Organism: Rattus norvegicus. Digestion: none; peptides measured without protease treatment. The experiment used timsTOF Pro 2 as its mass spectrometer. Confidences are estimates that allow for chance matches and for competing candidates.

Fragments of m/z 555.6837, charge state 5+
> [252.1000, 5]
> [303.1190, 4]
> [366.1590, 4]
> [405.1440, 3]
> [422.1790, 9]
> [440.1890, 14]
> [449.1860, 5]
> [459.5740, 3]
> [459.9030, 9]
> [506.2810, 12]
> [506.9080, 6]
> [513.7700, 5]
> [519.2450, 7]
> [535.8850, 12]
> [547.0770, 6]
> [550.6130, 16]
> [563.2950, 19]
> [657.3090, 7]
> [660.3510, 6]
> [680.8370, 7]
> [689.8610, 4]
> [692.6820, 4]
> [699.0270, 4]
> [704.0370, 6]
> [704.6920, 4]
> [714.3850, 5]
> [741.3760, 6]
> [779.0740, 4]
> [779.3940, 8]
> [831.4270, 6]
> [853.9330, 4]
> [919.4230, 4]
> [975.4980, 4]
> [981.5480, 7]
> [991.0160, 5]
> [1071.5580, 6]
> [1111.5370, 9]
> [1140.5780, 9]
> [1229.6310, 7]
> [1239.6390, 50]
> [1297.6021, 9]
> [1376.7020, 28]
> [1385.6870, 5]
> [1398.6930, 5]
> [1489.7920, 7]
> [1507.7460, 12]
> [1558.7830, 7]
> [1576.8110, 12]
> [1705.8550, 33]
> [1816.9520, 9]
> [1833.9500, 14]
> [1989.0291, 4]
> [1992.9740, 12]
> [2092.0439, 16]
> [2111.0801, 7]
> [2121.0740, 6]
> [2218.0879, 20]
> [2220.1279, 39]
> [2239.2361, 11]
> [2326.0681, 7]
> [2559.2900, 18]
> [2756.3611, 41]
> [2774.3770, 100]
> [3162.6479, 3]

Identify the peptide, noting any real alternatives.
HNSTPKEFKESLHNNPANRRTTPV (near certain)

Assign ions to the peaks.
prec: 2774.38
y11: 1239.64
y19-H2O: 2220.13
y15: 1705.86
y12: 1376.70
y10++: 563.30
b14+++: 550.61
y18-H2O: 2092.04
b4: 440.19
y16: 1833.95
y14: 1576.81
y9++: 506.28
b4-H2O: 422.18
y16-NH3: 1816.95
y14-H2O: 1558.78
y13: 1489.79
y18+++: 704.04
y17++: 991.02
b12: 1398.69
b2: 252.10
y20+++: 779.07
y12+++: 459.57